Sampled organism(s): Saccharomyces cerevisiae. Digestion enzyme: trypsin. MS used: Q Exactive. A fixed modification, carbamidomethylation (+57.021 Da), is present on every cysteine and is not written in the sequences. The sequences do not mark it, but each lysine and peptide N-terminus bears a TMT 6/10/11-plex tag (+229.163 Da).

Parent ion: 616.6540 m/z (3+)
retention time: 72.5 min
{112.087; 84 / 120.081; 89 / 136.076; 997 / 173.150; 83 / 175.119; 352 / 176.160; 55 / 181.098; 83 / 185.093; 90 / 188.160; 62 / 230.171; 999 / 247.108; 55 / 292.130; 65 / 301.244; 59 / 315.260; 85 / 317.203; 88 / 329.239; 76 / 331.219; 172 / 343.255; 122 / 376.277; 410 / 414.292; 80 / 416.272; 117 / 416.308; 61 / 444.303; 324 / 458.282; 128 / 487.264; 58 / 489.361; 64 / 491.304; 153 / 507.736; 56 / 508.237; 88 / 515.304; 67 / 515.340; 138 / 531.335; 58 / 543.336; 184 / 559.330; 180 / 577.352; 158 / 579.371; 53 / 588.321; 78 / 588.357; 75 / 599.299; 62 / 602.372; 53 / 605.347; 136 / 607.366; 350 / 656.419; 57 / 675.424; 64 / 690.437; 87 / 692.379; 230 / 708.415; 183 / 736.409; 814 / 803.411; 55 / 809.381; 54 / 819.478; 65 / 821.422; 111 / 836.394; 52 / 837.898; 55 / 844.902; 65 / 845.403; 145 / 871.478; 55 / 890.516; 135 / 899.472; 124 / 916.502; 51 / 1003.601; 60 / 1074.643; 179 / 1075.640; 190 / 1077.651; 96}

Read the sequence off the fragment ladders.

The precursor appears at m/z 616.6540 with charge 3+; its neutral mass is 1846.940 Da.

y-ion series, C-terminus onward, starting at 19.018 (water plus a proton):
y1 376.277: +357.259 = K(+229.16)
y2 491.304: +115.027 = D
y3 605.347: +114.043 = N
y4 692.379: +87.032 = S
y5 821.422: +129.043 = E
Going from the last y ion to the whole peptide (MH+): 1026.53 = a gap, left open

b series | from N-terminus | start H+ (1.007):
b1 331.219: +330.212 = T with the terminal +229.16
b2 444.303: +113.084 = L/I
b3 607.366: +163.063 = Y
b4 736.409: +129.043 = E
b5 899.472: +163.063 = Y

The complement of y 821.422 lies 128.06 from b 899.472: Q

Sequence matched: TIYEYQESNDK (theoretical mass 1846.935 Da). The masses do not tell L from I, so that choice is not read from the ladders.

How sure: high
Fragment matches: 376.277 [y1], 491.304 [y2], 605.347 [y3], 692.379 [y4], 821.422 [y5], 331.219 [b1], 444.303 [b2], 607.366 [b3], 736.409 [b4], 899.472 [b5], 588.321 [y3-NH3], 803.411 [y5-H2O], 416.308 [a2], 579.371 [a3], 708.415 [a4], 871.478 [a5], 292.130 [internal YQ], 136.076 [immonium Y], 230.171 [cleaved tag]